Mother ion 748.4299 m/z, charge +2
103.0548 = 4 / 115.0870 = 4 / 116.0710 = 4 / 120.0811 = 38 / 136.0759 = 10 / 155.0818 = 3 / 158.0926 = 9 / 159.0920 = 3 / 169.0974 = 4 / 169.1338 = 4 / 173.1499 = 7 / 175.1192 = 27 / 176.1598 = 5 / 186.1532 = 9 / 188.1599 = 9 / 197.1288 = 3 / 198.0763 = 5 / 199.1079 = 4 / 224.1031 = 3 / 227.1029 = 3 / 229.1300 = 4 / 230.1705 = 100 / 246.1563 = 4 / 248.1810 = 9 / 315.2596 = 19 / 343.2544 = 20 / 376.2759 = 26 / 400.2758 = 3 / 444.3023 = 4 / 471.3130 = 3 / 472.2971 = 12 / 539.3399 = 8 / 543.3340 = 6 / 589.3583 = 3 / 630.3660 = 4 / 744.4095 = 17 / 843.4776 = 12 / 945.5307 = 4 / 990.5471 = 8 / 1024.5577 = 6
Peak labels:
y1 +R	175.1192
y2 +A	246.1563
y9	1024.5577
b1 +[+229.1629]-L	343.2544
b2 +E	472.2971
b3 +A	543.3340
b4 +S	630.3660
b5 +N	744.4095
b6 +V	843.4776
b7 +F	990.5471
y1-NH3	158.0926
y2-NH3	229.1300
a1	315.2596
a2	444.3023
imm F	120.0811
whole tag	230.1705
First choice: [+229.1629]-LEASNVFFIAR
Certainty: confident
Close rivals: none found
Theoretical neutral mass: 1494.8398 Da
Precursor error: +3.7 ppm
Cleavages seen: 9 of 10
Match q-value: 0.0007
From protein: Adaptor protein 2 beta subunit 1 (AP2B1, R1DKK4)
Order not shown by the fragments: F8-I9

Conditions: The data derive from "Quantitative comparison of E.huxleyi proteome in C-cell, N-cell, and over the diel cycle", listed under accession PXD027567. Species sampled: Emiliania huxleyi. Protease for the digest: trypsin. Peptides were fragmented with HCD and the spectra were recorded on Q Exactive HF.